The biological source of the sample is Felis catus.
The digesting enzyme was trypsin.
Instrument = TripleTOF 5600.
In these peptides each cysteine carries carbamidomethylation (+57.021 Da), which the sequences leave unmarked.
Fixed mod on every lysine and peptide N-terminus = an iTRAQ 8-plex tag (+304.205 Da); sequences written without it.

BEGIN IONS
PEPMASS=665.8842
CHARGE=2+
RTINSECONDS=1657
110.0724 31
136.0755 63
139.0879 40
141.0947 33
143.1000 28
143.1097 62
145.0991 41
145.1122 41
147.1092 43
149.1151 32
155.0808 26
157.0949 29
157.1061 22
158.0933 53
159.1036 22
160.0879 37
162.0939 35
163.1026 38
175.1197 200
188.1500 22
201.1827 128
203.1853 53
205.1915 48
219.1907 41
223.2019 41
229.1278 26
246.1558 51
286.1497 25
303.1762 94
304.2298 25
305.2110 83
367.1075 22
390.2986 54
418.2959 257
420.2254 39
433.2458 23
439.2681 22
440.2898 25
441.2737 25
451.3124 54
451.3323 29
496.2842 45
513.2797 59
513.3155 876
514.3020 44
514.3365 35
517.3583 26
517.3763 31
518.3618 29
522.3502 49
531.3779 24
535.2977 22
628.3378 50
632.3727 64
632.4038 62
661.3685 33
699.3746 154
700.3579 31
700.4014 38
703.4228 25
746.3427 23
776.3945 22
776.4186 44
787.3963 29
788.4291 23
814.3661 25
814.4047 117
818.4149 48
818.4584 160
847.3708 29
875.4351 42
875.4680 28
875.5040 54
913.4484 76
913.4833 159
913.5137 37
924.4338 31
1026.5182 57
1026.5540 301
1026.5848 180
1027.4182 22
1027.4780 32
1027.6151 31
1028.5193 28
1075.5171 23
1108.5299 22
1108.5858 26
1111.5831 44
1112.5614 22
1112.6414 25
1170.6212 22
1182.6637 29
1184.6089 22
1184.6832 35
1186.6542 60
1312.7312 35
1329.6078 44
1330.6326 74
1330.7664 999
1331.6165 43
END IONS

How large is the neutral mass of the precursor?
1329.754 Da, obtained as 2 × (m/z − 1.00728).

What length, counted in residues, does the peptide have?
10 amino acid residues.

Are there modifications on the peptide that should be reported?
No modification to report.

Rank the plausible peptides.
LVDADGPLAR
Estimated probability: 99%

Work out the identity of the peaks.
175.12 is y1, 246.16 is y2, 513.32 is y5, 628.34 is y6, 699.37 is y7, 814.40 is y8, 913.48 is y9, 418.30 is b1, 517.36 is b2, 632.40 is b3, 703.42 is b4, 818.46 is b5, 875.47 is b6, 158.09 is y1-NH3, 229.13 is y2-NH3, 439.27 is y4-NH3, 496.28 is y5-NH3, 390.30 is a1, 1330.77 is prec, 305.21 is whole tag